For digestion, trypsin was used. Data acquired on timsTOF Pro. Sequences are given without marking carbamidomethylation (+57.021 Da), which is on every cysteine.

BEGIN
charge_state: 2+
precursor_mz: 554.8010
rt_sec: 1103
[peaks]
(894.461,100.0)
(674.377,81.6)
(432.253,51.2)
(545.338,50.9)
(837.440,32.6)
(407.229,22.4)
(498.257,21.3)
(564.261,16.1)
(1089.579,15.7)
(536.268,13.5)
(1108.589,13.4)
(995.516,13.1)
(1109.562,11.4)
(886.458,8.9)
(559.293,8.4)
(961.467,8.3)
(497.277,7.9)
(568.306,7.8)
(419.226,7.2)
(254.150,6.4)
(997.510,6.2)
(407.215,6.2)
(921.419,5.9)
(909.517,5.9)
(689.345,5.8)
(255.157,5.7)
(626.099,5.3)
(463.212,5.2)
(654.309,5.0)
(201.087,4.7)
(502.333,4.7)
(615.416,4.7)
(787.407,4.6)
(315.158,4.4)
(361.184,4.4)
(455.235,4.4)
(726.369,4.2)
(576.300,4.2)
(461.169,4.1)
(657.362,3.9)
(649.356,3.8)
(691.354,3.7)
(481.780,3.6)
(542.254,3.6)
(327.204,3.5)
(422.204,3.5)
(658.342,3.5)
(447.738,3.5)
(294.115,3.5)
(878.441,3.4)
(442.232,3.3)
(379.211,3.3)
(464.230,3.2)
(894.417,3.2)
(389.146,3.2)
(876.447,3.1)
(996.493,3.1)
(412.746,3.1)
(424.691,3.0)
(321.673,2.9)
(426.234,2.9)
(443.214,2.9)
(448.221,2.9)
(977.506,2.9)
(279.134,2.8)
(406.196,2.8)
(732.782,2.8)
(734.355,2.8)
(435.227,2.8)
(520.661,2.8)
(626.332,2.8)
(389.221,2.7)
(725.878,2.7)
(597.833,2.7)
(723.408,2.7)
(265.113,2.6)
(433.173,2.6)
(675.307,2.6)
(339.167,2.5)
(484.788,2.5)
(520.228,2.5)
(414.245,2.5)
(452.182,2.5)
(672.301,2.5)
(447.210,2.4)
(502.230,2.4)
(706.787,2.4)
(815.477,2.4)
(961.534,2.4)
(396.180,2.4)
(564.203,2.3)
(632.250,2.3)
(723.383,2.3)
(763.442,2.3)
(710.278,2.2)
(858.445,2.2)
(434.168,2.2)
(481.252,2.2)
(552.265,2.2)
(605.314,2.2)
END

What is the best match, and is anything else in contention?
LTGYELGLSR [almost certain, 99%]

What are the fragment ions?
254.150: b3-H2O+, 406.196: YEL internal, 414.245: y4-H2O+, 419.226: y7++, 432.253: y4+, 447.738: y8++, 463.212: GYEL internal, 498.257: y9++, 536.268: a5+, 545.338: y5+, 564.261: b5+, 674.377: y6+, 837.440: y7+, 876.447: y8-H2O+, 894.461: y8+, 977.506: y9-H2O+, 995.516: y9+, 1108.589: parent+

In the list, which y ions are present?
y4, y5, y6, y7, y8 and y9.

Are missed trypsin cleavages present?
It has none.

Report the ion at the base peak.
Peak m/z 894.461 -> y8+: the last 8 residues (GYELGLSR), charge 1+.

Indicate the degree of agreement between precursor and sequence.
Error in ppm: -4.5 (calculated m/z 554.8035).